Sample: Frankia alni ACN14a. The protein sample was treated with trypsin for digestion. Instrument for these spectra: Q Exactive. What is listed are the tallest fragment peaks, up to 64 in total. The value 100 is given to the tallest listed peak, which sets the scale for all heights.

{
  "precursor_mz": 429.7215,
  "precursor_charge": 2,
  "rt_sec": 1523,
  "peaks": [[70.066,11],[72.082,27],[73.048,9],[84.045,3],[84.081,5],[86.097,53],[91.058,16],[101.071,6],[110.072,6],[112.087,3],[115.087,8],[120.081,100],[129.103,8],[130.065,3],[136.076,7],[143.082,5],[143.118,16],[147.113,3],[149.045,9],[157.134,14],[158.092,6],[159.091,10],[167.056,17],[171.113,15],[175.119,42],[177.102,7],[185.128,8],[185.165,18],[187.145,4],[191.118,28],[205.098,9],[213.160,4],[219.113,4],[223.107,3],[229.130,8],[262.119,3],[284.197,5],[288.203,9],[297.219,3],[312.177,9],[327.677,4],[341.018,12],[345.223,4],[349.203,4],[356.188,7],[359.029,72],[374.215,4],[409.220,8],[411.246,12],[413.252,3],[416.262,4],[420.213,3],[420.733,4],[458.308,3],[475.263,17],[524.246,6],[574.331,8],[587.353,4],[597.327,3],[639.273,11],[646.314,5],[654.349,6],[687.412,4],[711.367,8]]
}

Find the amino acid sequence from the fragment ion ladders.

The precursor appears at m/z 429.7215 with charge 2+; its neutral mass is 857.428 Da.

y series (read from the C-terminus; start 19.018, water plus a proton):
y1 175.119: +156.101 = R
y2 312.177: +137.058 = H
y3 411.246: +99.069 = V
y4 597.327: +186.081 = W
y5 654.349: +57.022 = G
y6 711.367: +57.018 = G
Interval from the last y ion to the full peptide (MH+): 147.07 = F

We read the b series from the N-terminus, starting from a proton (1.007):
b2 205.098: +204.091 = perhaps F + G (order unknown)
b3 262.119: +57.021 = G

Peptide match FGGWVHR; calc. mass 857.430 Da.

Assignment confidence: 99%
Peak annotations:
72.082	immonium V
110.072	immonium H
112.087	immonium R-NH3
120.081	immonium F
158.092	y1-NH3
159.091	immonium W
175.119	y1
177.102	a2
205.098	b2
262.119	b3
312.177	y2
327.677	y5++
356.188	y6++
411.246	y3
597.327	y4
654.349	y5
711.367	y6
Looks chimeric with: VALVTGAAR, 2+, precursor 429.26. Ions: b2 171.113, b3 284.197, y4 374.215, y5 475.263, y6 574.331, y7 687.412